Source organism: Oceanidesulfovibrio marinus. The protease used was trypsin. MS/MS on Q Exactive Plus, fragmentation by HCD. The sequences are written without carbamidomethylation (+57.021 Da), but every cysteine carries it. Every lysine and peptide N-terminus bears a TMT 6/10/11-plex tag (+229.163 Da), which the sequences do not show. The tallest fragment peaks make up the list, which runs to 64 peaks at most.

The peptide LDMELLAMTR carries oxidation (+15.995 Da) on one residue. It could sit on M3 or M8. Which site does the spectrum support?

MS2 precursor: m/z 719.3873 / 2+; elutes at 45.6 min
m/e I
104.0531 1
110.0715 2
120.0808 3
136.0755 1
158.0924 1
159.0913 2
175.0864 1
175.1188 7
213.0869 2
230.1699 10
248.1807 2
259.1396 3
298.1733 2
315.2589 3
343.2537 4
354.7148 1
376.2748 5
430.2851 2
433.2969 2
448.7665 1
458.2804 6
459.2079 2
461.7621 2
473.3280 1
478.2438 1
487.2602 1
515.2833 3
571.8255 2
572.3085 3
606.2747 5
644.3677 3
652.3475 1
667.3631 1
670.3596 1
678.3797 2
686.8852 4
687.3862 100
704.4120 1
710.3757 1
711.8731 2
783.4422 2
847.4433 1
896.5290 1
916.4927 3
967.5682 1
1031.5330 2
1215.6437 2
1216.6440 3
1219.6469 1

The peptide is LDM[Oxidation]ELLAMTR, with the modification on M3. Placement on M3 fits y4 at 478.2438, y6 at 704.4120 and b5 at 847.4433; placement on M8 does not.

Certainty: confident
Peak identities: 104.05 (imm. M) | 158.09 (y1-NH3) | 175.12 (y1) | 230.17 (intact tag) | 259.14 (y2-NH3) | 315.26 (a1) | 343.25 (b1) | 430.29 (a2) | 458.28 (b2) | 478.24 (y4) | 670.36 (b4-CH4SO) | 687.39 (y6-NH3) | 704.41 (y6) | 710.38 (prec-H2O^2+) | 783.44 (b5-CH4SO) | 847.44 (b5) | 896.53 (b6-CH4SO) | 916.49 (y8-CH4SO) | 967.57 (b7-CH4SO)